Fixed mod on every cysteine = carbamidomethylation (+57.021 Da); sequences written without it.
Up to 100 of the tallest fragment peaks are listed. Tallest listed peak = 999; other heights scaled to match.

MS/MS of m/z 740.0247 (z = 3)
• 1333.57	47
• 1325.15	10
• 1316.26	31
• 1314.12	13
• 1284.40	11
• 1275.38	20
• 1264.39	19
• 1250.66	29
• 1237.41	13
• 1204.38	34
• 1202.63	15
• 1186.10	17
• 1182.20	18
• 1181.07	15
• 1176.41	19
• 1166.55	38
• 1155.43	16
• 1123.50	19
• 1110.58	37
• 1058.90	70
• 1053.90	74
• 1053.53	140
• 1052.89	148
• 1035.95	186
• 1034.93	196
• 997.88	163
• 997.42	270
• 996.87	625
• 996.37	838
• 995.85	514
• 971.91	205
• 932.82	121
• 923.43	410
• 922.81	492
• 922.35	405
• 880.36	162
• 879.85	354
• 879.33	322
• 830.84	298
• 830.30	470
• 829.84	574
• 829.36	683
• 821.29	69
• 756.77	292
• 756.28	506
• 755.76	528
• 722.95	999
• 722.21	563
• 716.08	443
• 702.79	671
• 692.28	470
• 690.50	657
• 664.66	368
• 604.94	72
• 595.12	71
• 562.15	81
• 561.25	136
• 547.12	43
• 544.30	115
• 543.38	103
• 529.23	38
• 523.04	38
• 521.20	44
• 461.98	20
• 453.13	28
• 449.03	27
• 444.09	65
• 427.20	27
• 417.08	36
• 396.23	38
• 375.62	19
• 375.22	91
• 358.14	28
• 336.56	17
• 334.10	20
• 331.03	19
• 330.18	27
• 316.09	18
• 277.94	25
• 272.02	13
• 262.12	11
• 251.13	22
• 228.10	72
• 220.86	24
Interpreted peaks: 277.94 y3, 453.13 y13 3+, 755.76 y15 2+, 829.36 y16 2+, 879.33 y17 2+, 922.81 y18 2+, 996.37 y19 2+, 664.66 y19 3+, 1052.89 y20 2+, 228.10 b2, 375.22 b3, 561.25 b5, 1034.93 b20 2+, 358.14 b3-NH3, 543.38 b5-H2O, 544.30 b5-NH3, 1110.58 b10-NH3, 1166.55 b11-H2O, 690.50 b20 3+ or b6-H2O
Interpretation: INFSVFPGHQGGPHNHTIGAM
Posterior probability: 99%
Molecular formula: C99H144N30O27S
Calculated monoisotopic mass: 2217.0538 Da
Mass error: -0.7 ppm
From protein: Serine hydroxymethyltransferase, mitochondrial (SHM1, P37292)
Protein positions: 299-319
Observed mass: 2217.052 Da
Specificity: one end was not made by the enzyme
Order not fixed by the main ion series: P7-G8, H9-I18, G19-A20

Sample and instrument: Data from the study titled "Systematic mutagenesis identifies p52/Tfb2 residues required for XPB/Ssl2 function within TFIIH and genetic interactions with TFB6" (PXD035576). Sample species: Saccharomyces cerevisiae. The sample: material: Rad3-protein A immunoprecipitate (TFIIH) from whole-cell extract; medium: CSM minus leucine; extract: IgG pull-down, TEV elution, trypsin digest. Protease for the digest: trypsin. Measurements were performed with Orbitrap Eclipse as the instrument. The fragment scans are low resolution (about ±0.5 m/z).